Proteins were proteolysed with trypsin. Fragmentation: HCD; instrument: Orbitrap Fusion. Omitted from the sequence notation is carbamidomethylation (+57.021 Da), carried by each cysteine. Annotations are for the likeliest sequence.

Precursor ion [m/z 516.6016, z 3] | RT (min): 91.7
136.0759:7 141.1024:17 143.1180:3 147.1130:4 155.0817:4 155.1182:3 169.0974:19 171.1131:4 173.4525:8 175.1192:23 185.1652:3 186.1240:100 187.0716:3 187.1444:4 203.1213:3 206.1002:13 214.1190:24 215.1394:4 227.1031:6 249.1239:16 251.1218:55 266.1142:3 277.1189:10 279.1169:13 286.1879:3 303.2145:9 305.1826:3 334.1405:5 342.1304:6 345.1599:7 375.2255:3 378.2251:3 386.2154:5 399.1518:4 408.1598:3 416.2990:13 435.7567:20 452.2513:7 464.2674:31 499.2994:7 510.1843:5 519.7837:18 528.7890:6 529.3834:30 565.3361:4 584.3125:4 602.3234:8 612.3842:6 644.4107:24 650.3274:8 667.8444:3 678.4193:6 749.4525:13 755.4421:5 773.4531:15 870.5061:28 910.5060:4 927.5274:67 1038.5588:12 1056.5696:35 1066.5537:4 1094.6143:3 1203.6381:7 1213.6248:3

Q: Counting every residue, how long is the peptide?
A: The peptide has 13 residues.

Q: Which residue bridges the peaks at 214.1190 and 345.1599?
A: With a residue mass of 131.0405, methionine (M) matches the gap of 131.0409.

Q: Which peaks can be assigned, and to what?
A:
  186.1240 a2
  927.5274 y8
  251.1218 MF-CO internal
  1056.5696 y9
  464.2674 y8^2+
  529.3834 y4
  870.5061 y7
  214.1190 b2
  644.4107 y5
  175.1192 y1
  435.7567 y7^2+
  519.7837 y9-H2O^2+
  249.1239 FE-CO internal
  773.4531 y6
  279.1169 MF internal
  416.2990 y3
  1038.5588 y9-H2O
  277.1189 FE internal
  303.2145 y2
  602.3234 y10^2+
  1203.6381 y10
  345.1599 b3
  342.1304 PED internal
  528.7890 y9^2+
  227.1031 PE internal
  755.4421 y6-H2O
  334.1405 FEG internal
  399.1518 GPED internal
  155.0817 GP internal
  910.5060 y8-NH3
  408.1598 MFE internal
  286.1879 y2-NH3
  187.0716 EG internal
  378.2251 y6-H2O^2+
  667.8444 y11^2+

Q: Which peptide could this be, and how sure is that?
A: NVMFEGPEDLLKR (0.99)

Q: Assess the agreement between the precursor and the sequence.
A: The calculated m/z comes out at 516.6011, for an error of +1.0 ppm.

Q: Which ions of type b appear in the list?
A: b2 and b3.

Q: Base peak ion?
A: At m/z 186.1240: a2, corresponding to the first 2 residues (NV), charge 1+, minus CO.

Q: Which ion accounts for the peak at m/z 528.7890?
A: That peak, m/z 528.7890, is y9^2+: the last 9 residues (EGPEDLLKR), charge 2+.